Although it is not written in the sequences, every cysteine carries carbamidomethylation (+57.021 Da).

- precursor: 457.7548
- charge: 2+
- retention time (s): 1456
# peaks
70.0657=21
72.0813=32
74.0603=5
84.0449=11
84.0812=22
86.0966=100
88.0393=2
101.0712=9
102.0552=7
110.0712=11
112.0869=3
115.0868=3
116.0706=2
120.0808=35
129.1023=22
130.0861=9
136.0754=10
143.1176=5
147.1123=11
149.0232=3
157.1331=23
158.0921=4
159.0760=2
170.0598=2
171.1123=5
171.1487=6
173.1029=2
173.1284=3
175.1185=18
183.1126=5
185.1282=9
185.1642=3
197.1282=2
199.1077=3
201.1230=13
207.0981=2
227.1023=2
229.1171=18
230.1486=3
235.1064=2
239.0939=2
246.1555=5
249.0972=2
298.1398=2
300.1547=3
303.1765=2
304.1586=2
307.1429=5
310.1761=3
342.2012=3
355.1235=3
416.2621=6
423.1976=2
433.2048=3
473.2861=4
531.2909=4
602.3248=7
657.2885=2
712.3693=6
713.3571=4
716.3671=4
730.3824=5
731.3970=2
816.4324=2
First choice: ALQENIAR
How sure: 0.99
Formula: C38H67N13O13 | Explained intensity: 41% | Bonds covered: 5 of 7 | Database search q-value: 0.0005 | From protein: Usp domain-containing protein (A0A5K4FGW4) | Residues: 68-75 | Neutral mass: 913.495 Da | Residues whose order the peaks leave open: A1-L2, N5-I6
Explained peaks: Imm-E-H2O 84.0449, Imm-L/I 86.0966, Imm-Q 101.0712, Imm-E 102.0552, Imm-R-NH3 112.0869, a2 157.1331, y1-NH3 158.0921, y1 175.1185, b2 185.1282, y2 246.1555, y4 473.2861, y5 602.3248, y6-H2O 712.3693, y6-NH3 713.3571, y6 730.3824

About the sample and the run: The origin of the sample is Schistosoma mansoni. Adult worms perfused from mice at 45 days, fixed in RNAlater, microdissected; sonicated, RapiGest denaturation, reduction/alkylation, trypsin digestion; nano-LC-MS/MS DDA on Q Exactive HF, Orbitrap Fusion (CID/HCD) or Q Exactive (geLC). Experimental condition: material: male head; time: adult, 45 days after mouse infection; sex: male. Digestion: trypsin.